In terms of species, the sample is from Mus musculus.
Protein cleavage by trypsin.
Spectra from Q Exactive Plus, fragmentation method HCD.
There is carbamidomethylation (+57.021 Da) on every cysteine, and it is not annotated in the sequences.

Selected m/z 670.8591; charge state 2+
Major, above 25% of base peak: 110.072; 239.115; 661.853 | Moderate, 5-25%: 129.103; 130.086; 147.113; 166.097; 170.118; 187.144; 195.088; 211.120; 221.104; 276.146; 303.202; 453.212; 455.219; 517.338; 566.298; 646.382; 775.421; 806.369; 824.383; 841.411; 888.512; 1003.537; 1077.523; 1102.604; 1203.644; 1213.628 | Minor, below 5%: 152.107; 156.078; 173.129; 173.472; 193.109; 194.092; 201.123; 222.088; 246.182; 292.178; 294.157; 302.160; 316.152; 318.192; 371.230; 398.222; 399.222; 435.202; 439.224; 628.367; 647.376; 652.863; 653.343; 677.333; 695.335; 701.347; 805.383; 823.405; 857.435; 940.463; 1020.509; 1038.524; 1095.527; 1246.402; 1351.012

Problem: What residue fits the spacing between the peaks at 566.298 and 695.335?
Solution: Observed 129.037, residue mass 129.043, matched to glutamate (E).

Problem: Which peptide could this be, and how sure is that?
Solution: HTVDIEEK[hydroxyisobutyryl]GVK - highly likely, 90%

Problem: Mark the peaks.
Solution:
y1: 147.113
y2: 246.182
y3: 303.202
y4: 517.338
y5: 646.382
y6: 775.421
y7: 888.512
y8: 1003.537
y9: 1102.604
y10: 1203.644
b2: 239.115
b4: 453.212
b5: 566.298
b6: 695.335
b7: 824.383
b8: 1038.524
b9: 1095.527
y1-H2O: 129.103
y1-NH3: 130.086
y5-H2O: 628.367
b2-H2O: 221.104
b4-H2O: 435.202
b6-H2O: 677.333
b7-H2O: 806.369
b8-H2O: 1020.509
b9-H2O: 1077.523
a2: 211.120
precursor-H2O++: 661.853
int(TV-CO): 173.129
int(TV): 201.123
int(TVD): 316.152
int(K[hydroxyisobutyryl]GV): 371.230
imm H: 110.072

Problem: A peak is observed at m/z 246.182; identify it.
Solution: What appears at m/z 246.182 is y2, namely the last 2 residues (VK), charge 1+.